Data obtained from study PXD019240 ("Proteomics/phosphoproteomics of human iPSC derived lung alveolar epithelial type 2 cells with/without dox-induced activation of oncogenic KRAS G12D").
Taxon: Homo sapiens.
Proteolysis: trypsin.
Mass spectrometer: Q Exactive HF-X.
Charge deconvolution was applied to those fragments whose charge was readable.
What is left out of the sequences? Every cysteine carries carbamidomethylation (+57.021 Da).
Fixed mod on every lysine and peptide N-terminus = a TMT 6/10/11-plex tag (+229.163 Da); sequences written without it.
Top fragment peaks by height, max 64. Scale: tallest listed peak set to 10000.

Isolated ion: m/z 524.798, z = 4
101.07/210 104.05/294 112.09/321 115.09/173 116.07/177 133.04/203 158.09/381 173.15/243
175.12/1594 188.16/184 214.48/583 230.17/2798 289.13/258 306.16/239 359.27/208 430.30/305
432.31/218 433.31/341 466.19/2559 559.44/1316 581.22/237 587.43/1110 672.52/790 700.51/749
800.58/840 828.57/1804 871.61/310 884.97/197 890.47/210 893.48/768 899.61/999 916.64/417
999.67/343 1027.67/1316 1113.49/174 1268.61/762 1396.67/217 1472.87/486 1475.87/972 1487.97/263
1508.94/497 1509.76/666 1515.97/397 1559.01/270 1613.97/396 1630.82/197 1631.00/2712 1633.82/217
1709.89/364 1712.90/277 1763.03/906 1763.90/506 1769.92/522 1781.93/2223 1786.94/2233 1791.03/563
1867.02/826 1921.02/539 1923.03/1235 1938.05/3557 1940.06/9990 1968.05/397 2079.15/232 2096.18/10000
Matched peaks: 175.12 -> y1 +R, 306.16 -> y2 +M, 466.19 -> y3 +C, 581.22 -> y4 +D, 1268.61 -> y8, 1396.67 -> y9 +Q, 1509.76 -> y10 +L, 587.43 -> b1 +K, 700.51 -> b2 +L, 828.57 -> b3 +Q, 899.61 -> b4 +A, 1027.67 -> b5 +Q, 1515.97 -> b7 +MK, 1631.00 -> b8 +D, 1791.03 -> b9 +C, 158.09 -> y1-NH3, 289.13 -> y2-NH3, 1613.97 -> b8-NH3, 559.44 -> a1, 672.52 -> a2, 800.58 -> a3, 871.61 -> a4, 999.67 -> a5, 1487.97 -> a7, 1763.03 -> a9, 2096.18 -> p, 101.07 -> Imm-Q, 104.05 -> Imm-M, 112.09 -> Imm-R-NH3, 133.04 -> Imm-C(cam), 230.17 -> intact tag
Proposed sequence: KLQAQMKDCMR
Estimated probability: 0.99
Other candidates: nothing close
Calculated monoisotopic mass: 2095.1673 Da
Matched intensity: 54%
Cleavages seen: 9 of 10
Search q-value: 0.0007
Protein: Myosin-9 (MYH9, P35579)
Precursor neutral mass: 2095.163 Da
Order taken from the database: M6-K7